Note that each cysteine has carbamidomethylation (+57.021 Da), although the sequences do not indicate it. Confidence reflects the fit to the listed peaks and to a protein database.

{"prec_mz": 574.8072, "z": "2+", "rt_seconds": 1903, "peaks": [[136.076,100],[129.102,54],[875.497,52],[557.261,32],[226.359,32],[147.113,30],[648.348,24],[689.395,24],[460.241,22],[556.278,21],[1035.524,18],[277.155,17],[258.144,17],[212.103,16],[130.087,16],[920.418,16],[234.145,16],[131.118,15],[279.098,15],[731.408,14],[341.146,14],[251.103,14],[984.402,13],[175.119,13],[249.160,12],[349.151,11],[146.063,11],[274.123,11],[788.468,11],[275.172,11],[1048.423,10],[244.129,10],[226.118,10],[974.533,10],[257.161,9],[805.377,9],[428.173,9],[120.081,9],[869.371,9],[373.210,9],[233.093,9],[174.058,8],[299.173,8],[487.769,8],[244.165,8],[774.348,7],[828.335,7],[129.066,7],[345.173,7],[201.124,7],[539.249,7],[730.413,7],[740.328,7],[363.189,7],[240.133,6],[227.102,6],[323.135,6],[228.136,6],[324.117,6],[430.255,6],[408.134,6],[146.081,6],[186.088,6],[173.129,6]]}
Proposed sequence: ICSVSQISVR
Certainty: highly likely
Modified residues: only the fixed ones
Monoisotopic mass: 1147.6019 Da
Bond coverage: 5 of 9
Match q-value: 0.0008
Organism: Homo sapiens
Measured neutral mass: 1147.600 Da
Order not fixed by the main ion series: S5-V9
Marked peaks: 175.119 -> y(1), 689.395 -> y(6), 788.468 -> y(7), 875.497 -> y(8), 1035.524 -> y(9), 274.123 -> b(2), 257.161 -> y(2)-NH3

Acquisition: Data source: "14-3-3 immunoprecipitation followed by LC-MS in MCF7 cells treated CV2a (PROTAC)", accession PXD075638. The sample was obtained from Homo sapiens. Recorded for this sample: strain: MCF7; material: cells; extract: pan-14-3-3 immunoprecipitation. Cleavage enzyme: trypsin. Fragmentation: HCD; instrument: Orbitrap Exploris 480.